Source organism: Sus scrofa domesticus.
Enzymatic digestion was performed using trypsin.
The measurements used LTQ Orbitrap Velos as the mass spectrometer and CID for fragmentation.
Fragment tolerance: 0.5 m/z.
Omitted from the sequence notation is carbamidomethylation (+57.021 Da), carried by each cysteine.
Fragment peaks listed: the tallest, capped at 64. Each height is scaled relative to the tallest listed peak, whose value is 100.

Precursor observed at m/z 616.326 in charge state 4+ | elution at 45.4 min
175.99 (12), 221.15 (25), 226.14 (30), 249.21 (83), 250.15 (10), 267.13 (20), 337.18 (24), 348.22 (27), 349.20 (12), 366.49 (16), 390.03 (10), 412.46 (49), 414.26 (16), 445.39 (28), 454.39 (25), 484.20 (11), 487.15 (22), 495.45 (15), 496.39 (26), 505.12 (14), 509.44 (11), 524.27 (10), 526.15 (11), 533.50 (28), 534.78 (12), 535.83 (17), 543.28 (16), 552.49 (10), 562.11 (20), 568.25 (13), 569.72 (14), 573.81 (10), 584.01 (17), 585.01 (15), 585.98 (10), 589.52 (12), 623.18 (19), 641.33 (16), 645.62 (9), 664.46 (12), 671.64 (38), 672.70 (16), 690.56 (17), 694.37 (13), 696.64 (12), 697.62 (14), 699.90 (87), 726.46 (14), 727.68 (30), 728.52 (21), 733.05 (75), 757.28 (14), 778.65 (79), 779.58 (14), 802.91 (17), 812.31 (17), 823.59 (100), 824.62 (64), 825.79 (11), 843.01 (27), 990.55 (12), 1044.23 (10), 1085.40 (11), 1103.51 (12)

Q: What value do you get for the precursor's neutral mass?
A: Applying (m/z − 1.00728) × 4 yields 2461.275 Da.

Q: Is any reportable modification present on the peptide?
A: Nope.

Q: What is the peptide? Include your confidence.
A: EHVFQHETLFENKPLAQGPLK, probability 0.99

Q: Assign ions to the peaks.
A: b(2)-H2O at 249.21, b(2) at 267.13, b(3)-H2O at 348.22, b(6)²⁺ at 390.03, y(8)²⁺ at 412.46, y(4) at 414.26, b(7)²⁺ at 454.39, y(10)²⁺ at 533.50, b(5) at 641.33, y(12)²⁺ at 671.64, b(11)-H2O²⁺ at 690.56, y(7) at 726.46, y(19)³⁺ at 733.05, y(14)²⁺ or y(20)³⁺ at 778.65, y(8) at 823.59, y(8) M+1 at 824.62, y(15)²⁺ at 843.01, b(8)-H2O at 990.55, b(9)-H2O at 1103.51

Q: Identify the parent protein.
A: Cytosolic 5'-nucleotidase 1B (LOC100516797, A0A4X1U7R5), residues 505 to 525 (other genes whose proteins hold it: 4).

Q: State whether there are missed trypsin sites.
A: No site was missed.

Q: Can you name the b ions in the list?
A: b2, b5, b6 and b7.